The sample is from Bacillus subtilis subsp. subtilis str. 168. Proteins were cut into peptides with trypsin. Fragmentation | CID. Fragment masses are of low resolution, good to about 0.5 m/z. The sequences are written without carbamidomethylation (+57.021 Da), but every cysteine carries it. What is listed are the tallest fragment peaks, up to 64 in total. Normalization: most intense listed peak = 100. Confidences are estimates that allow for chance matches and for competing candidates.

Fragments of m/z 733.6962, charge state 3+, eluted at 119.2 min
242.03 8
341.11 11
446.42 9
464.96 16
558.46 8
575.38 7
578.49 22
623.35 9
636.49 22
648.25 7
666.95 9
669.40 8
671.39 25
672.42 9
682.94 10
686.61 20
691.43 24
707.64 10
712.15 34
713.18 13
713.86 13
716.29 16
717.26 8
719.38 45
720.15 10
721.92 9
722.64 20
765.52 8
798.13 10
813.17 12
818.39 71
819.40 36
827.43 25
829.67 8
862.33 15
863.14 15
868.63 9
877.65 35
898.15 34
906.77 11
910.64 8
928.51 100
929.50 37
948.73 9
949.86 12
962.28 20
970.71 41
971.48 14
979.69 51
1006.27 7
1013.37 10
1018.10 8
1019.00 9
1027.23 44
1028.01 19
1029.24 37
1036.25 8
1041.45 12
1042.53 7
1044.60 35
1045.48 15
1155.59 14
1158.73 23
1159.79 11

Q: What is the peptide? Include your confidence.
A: (+43.01)-VWRGEFPENITDHEWLK (high, 85%); alternatively something else (very low, 15%)

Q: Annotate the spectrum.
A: {"928.51": "y7", "818.39": "b6", "1027.23": "b16^2+", "970.71": "b15^2+", "929.50": "y7 isotope", "1029.24": "y16^2+", "819.40": "b6 isotope", "877.65": "b14^2+", "1044.60": "b8", "712.15": "y5", "671.39": "b5", "827.43": "y6", "691.43": "y11^2+", "1158.73": "b9", "578.49": "y9^2+", "636.49": "b10^2+", "686.61": "y16^3+ or b11^2+", "464.96": "y7^2+", "1045.48": "b8 isotope", "1155.59": "y9", "713.18": "y5 isotope", "813.17": "b13^2+", "1041.45": "y8", "1159.79": "b9 isotope", "446.42": "y3", "868.63": "b14-H2O^2+", "672.42": "b5 isotope", "829.67": "y13^2+", "1018.10": "b16-H2O^2+", "558.46": "y4-NH3", "1042.53": "y8 isotope", "575.38": "y4"}

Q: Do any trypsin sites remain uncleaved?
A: Yes: after R3 (1 in all).

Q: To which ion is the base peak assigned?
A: It is y7 at m/z 928.51: the last 7 residues (TDHEWLK), charge 1+.